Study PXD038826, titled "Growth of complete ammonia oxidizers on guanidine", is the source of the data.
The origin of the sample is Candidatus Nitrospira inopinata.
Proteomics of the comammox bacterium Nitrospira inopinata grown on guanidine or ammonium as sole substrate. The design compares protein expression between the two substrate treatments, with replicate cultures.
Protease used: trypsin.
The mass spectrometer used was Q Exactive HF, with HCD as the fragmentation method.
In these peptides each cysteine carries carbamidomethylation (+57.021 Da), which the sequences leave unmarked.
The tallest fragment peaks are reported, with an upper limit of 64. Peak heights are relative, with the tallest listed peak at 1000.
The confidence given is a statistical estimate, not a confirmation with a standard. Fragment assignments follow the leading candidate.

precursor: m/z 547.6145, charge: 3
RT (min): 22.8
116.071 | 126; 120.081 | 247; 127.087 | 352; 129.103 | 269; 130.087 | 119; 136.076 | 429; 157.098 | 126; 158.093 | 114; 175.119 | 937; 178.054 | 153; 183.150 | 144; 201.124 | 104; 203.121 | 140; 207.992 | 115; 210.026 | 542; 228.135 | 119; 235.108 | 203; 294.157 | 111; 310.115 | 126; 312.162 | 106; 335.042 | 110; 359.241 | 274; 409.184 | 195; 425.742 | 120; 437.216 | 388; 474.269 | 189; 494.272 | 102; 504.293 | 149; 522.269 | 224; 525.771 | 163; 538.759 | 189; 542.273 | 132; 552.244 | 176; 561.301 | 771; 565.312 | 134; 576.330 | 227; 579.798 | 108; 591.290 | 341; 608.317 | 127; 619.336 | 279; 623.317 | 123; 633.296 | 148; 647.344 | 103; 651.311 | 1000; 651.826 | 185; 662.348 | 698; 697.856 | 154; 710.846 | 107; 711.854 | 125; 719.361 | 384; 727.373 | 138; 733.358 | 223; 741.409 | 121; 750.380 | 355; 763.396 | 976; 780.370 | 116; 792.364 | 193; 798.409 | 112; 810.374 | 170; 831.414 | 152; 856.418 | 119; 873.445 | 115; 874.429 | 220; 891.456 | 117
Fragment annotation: 359.241 y3 +RLA; 474.269 y4 +D; 561.301 y5 +S; 662.348 y6 +T; 763.396 y7 +T; 891.456 y8 +Q; 157.098 b2 +VG; 294.157 b3 +H; 409.184 b4 +D; 522.269 b5 +L; 651.311 b6 +E; 750.380 b7 +V; 873.445 y8-H2O; 874.429 y8-NH3; 608.317 y11-NH3++; 633.296 b6-H2O; 710.846 b13-H2O++; 129.103 a2; 494.272 a5; 623.317 a6; 228.135 VQ internal; 310.115 GHD internal
Top hit: VGHDLEVQTTSDRLA, 0.99
PTMs: none; Molecular formula: C68H113N21O26; Precursor mass error: +3.1 ppm; Explained intensity: 43%; Backbone bonds with an ion: 11 of 14; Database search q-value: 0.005; From protein: Nmd3 N-terminal domain-containing protein (NITINOP_2749, A0A0S4KWF8); Location: 124-138; Precursor neutral mass: 1639.822 Da; Cleavage: one end was not made by the enzyme